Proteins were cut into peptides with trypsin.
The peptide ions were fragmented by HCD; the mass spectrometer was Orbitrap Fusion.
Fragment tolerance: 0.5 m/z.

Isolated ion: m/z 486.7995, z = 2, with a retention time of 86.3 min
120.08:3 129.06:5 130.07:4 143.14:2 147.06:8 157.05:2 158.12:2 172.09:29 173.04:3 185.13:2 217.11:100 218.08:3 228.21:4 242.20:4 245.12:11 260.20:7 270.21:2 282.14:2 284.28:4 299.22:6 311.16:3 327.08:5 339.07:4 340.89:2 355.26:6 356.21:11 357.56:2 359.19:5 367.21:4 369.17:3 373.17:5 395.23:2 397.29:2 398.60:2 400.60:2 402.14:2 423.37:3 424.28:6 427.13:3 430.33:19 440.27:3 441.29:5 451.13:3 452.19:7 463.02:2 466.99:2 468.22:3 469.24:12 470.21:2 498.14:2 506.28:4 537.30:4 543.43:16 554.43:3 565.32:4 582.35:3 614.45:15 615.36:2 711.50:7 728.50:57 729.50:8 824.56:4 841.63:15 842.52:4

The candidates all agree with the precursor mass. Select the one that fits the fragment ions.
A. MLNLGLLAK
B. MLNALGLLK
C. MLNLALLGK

Result: B, MLNALGLLK. Matching the b and y ions to the spectrum gives 7 for A, 10 for B and 8 for C.

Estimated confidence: secure
Assigned peaks: 147.06 (y1), 260.20 (y2), 430.33 (y4), 543.43 (y5), 614.45 (y6), 728.50 (y7), 841.63 (y8), 245.12 (b2), 359.19 (b3), 242.20 (y2-H2O), 355.26 (y3-H2O), 711.50 (y7-NH3), 824.56 (y8-NH3), 582.35 (b6-H2O), 217.11 (a2), 615.36 (y6 13C), 729.50 (y7 13C), 842.52 (y8 13C)